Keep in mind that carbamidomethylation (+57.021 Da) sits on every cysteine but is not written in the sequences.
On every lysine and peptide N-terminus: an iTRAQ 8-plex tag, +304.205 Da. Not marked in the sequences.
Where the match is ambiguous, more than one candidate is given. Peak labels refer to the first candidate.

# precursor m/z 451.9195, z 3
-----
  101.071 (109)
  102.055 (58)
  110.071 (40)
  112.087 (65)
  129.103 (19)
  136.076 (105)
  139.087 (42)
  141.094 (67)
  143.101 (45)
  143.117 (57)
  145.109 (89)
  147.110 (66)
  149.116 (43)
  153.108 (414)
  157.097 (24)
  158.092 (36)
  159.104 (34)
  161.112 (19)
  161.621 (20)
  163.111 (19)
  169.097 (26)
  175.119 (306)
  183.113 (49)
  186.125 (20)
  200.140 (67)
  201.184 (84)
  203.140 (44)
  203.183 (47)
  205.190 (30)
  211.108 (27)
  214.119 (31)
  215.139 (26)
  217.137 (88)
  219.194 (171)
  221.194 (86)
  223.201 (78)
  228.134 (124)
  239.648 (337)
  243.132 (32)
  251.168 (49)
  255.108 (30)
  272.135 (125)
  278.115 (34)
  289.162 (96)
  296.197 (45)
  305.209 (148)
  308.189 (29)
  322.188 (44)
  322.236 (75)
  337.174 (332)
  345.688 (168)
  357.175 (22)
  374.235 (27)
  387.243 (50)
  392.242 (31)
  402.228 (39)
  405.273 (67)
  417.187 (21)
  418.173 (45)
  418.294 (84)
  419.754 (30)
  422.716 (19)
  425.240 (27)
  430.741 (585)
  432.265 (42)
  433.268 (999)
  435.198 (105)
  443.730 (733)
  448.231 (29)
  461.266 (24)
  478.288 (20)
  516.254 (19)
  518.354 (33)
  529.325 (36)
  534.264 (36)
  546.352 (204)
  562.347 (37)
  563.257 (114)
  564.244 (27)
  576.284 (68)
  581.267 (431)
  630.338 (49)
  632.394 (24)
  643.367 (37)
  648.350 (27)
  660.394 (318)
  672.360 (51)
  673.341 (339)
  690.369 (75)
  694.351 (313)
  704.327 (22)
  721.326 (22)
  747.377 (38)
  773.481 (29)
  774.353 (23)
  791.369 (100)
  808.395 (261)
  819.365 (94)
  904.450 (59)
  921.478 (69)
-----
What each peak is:
  175.119 y1 +R
  289.162 y2 +N
  581.267 y4 +EY
  694.351 y5 +L
  808.395 y6 +N
  921.478 y7 +L
  433.268 b1 +Q
  546.352 b2 +L
  660.394 b3 +N
  773.481 b4 +L
  158.092 y1-NH3
  272.135 y2-NH3
  435.198 y3-NH3
  563.257 y4-H2O
  564.244 y4-NH3
  791.369 y6-NH3
  904.450 y7-NH3
  529.325 b2-NH3
  643.367 b3-NH3
  405.273 a1
  518.354 a2
  357.175 int(NLE)
  101.071 Imm-Q
  102.055 Imm-E
  112.087 Imm-R-NH3
  136.076 Imm-Y
Peptide call: QLNLEYNR
P(correct): 99%
Calculated monoisotopic mass: 1352.7355 Da
Share of listed intensity explained: 41%
Bonds covered: 6 of 7
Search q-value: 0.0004
Precursor neutral mass: 1352.737 Da

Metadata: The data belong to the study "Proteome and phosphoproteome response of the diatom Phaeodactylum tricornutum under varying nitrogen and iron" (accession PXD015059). The sample was prepared from Phaeodactylum tricornutum. Sample conditions: material: cells. The protease used was trypsin. Instrument: LTQ Orbitrap Velos.